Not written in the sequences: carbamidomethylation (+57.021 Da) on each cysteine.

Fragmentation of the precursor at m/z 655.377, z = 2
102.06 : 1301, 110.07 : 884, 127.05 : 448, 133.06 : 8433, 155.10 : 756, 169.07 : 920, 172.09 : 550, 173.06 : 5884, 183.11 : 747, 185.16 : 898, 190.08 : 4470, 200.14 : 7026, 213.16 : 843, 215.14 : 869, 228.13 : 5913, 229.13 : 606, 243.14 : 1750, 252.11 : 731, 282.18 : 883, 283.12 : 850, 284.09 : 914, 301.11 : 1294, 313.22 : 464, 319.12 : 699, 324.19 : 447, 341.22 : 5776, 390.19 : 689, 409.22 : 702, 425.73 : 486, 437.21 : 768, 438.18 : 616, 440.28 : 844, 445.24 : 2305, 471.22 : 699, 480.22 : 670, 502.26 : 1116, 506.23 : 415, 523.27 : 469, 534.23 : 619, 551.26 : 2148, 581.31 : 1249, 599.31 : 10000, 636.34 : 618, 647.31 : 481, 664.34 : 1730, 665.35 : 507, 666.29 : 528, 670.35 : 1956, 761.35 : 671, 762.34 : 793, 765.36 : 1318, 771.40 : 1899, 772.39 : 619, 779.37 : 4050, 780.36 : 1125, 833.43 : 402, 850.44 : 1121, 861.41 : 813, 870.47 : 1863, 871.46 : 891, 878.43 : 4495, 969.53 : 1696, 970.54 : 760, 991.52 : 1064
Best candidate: NLIVVTAPGPGSGK (99%)
Modifications: none; Formula: C58H100N16O18; Matched intensity: 40%; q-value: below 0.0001; Source protein: UPF0371 protein SPD_0310 (SPD_0310, Q04MC1); Position in protein: 170-183; Neutral mass: 1308.739 Da
Fragment annotation: 200.14 (a2), 228.13 (b2), 313.22 (a3), 324.19 (b3-NH3), 341.22 (b3), 440.28 (b4), 445.24 (y5), 502.26 (y6), 581.31 (y7-H2O), 599.31 (y7), 670.35 (y8), 771.40 (y9), 870.47 (y10), 969.53 (y11)

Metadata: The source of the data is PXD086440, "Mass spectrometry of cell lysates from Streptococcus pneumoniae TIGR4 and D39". The study covers Streptococcus pneumoniae TIGR4 and Streptococcus pneumoniae D39. The digesting enzyme was trypsin. MS/MS acquired on Q Exactive HF.